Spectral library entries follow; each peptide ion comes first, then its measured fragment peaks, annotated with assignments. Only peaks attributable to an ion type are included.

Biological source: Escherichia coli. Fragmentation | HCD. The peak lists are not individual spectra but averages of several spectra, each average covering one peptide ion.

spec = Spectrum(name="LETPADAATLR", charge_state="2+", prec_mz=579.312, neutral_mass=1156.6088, ions=[(814.442, 100, "y8"), (243.134, 78, "b2"), (407.725, 63, "y8 2+"), (215.139, 61, "a2"), (646.352, 36, "y6"), (717.389, 35, "y7"), (531.325, 33, "y5"), (915.489, 32, "y9"), (458.249, 23, "y9 2+"), (449.243, 18, "y9-H2O 2+"), (175.119, 15, "y1"), (141.102, 11, "int(PA-CO)"), (344.181, 10, "b3"), (169.097, 8, "int(PA)"), (171.113, 8, "int(TP-CO)"), (181.097, 8, "int(TP-H2O)"), (284.124, 7, "int(PAD)"), (199.108, 6, "int(TP)"), (389.250, 5, "y3"), (1044.534, 5, "y10"), (102.055, 5, "immonium E"), (231.097, 4, "int(ET)"), (213.086, 4, "int(ET-H2O)"), (326.172, 3, "b3-H2O"), (158.092, 3, "y1-NH3"), (288.204, 3, "y2"), (1026.519, 3, "y10-H2O"), (797.416, 3, "y8-NH3"), (398.717, 3, "y8-H2O 2+")])
Est. probability: 0.99

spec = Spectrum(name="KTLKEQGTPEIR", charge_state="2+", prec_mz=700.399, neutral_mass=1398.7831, ions=[(929.471, 100, "y8"), (175.119, 87, "y1"), (288.203, 85, "y2"), (636.356, 67, "y11 2+"), (691.895, 64, "parent-NH3 2+"), (691.399, 57, "parent-H2O 2+"), (800.426, 57, "y7"), (672.367, 47, "y6"), (1057.566, 39, "y9"), (529.288, 37, "y9 2+"), (585.825, 35, "y10 2+"), (514.298, 33, "y4"), (692.387, 29, "parent-NH3 2+ isotope"), (471.329, 26, "b4"), (242.186, 24, "int(LK)"), (1170.636, 21, "y10"), (1058.556, 20, "y9 isotope"), (343.234, 19, "b3"), (582.360, 14, "b5-H2O"), (212.139, 14, "b2-H2O"), (627.843, 13, "y11-NH3 2+"), (230.150, 13, "b2"), (1271.680, 12, "y11"), (1112.586, 12, "b10"), (783.404, 11, "y7-NH3"), (325.224, 10, "b3-H2O"), (627.353, 10, "y11-H2O 2+"), (615.343, 10, "y5"), (101.107, 10, "a1"), (112.087, 9, "immonium R-NH3")])
Est. probability: 0.99

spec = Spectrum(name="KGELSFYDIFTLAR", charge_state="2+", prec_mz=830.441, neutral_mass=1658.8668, ions=[(1232.635, 100, "y10"), (120.081, 84, "immonium F"), (175.120, 79, "y1"), (136.076, 68, "immonium Y"), (998.532, 66, "y8"), (1145.604, 63, "y9"), (720.444, 54, "y6"), (1531.784, 50, "y13"), (835.470, 41, "y7"), (428.253, 37, "b4"), (1345.717, 35, "y11"), (315.168, 34, "b3"), (410.242, 30, "b4-H2O"), (215.139, 29, "int(TL)"), (821.933, 28, "parent-NH3 2+"), (297.156, 26, "b3-H2O"), (400.257, 26, "a4"), (197.129, 25, "int(TL-H2O)"), (821.433, 24, "parent-H2O 2+"), (186.124, 23, "b2"), (201.124, 22, "int(LS)"), (607.358, 22, "y5"), (185.128, 21, "int(LA)"), (229.118, 21, "int(DI)"), (940.445, 21, "b8"), (169.097, 17, "b2-NH3"), (1474.759, 17, "y12"), (515.282, 15, "b5"), (460.286, 15, "y4"), (183.113, 15, "int(LS-H2O)"), (187.072, 14, "int(GE)"), (298.141, 14, "b3-NH3"), (173.128, 12, "int(LS-CO)"), (246.155, 10, "y2"), (158.092, 10, "y1-NH3")])
Est. probability: 0.99

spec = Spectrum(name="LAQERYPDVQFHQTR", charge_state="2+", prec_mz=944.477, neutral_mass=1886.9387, ions=[(915.483, 100, "y7"), (973.479, 92, "b8"), (935.971, 83, "parent-NH3 2+"), (1127.566, 33, "y9"), (723.865, 30, "y11 2+"), (935.473, 26, "parent-H2O 2+"), (175.120, 25, "y1"), (1290.628, 20, "y10"), (598.333, 17, "b5"), (1347.671, 11, "b11"), (806.899, 11, "b13 2+"), (761.398, 9, "b6"), (816.412, 8, "y6")])
Est. probability: 0.99